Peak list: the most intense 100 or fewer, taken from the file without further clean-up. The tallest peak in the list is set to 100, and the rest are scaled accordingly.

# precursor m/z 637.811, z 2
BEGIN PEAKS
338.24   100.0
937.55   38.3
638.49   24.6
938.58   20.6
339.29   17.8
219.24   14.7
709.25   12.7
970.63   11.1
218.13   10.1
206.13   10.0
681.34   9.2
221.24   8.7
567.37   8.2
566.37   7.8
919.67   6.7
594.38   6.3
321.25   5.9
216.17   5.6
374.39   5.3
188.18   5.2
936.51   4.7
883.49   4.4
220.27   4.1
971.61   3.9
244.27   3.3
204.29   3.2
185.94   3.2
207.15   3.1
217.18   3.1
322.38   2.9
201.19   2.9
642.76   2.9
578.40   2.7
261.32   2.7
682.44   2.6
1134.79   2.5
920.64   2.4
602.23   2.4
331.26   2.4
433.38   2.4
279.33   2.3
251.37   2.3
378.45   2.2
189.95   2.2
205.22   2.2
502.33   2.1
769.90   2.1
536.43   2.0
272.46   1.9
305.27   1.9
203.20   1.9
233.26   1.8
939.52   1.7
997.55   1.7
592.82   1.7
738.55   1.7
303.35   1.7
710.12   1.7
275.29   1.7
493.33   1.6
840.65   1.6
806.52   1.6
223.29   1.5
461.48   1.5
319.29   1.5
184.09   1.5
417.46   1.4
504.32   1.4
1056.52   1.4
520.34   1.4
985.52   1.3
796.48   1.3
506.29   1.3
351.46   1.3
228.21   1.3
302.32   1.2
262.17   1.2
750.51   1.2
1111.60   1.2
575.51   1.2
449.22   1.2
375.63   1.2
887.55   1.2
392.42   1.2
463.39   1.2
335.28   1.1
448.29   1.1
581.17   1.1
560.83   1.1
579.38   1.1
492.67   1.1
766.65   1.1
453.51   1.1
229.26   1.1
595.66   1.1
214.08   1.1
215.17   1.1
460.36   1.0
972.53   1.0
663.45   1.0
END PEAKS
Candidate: [iTRAQ8plex]-SSDDIDYR - high
Share of listed intensity explained: 42%
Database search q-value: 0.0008
Protein: Dmx-like 2 (Dmxl2, F1M3W5)
Order taken from the database: S2-D3, I5-D6, Y7-R8
Annotated peaks:
- 338.24: y(2)
- 681.34: y(5)
- 883.49: y(7)
- 594.38: b(3)
- 709.25: b(4)
- 937.55: b(6)
- 321.25: y(2)-17
- 682.44: y(5) isotope
- 710.12: b(4) isotope
- 938.58: b(6) isotope

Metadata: The sample under study is from Rattus rattus. Sample conditions: material: INS-1E insulinoma cells; strain: INS-1E. Proteolytic enzyme: trypsin. Instrument: LTQ Orbitrap Velos, CID. The fragment scans are low resolution (about ±0.5 m/z).